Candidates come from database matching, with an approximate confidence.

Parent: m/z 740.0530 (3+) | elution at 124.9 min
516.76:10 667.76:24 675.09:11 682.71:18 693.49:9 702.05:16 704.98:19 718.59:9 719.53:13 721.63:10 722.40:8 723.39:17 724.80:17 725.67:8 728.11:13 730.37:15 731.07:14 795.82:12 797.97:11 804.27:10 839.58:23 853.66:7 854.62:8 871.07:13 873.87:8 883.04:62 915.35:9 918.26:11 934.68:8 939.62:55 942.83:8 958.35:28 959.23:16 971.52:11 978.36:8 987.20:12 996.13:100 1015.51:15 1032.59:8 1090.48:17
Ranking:
- (cam)-GLLLSSIESNDPVLYFEHK (0.30)
Annotation:
mz,ion
675.09,y11++
723.39,y5
795.82,y13++
839.58,y14++
873.87,y15-H2O++
883.04,y15++
939.62,y16++
996.13,y17++
1015.51,y8-NH3
1032.59,y8

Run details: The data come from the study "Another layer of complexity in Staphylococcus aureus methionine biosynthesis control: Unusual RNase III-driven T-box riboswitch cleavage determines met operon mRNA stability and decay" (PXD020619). Taxon: Staphylococcus aureus subsp. aureus str. Newman. The sample: strain: Newman; material: cells; medium: chemically defined medium without methionine; treatment: methionine addition after methionine deprivation; dose: 10 mM methionine; time: 240 min after methionine addition; method: Orbitrap Elite, label-free. The protease here was trypsin. Peptide fragmentation: CID. Fragment masses are of low resolution, good to about 0.5 m/z.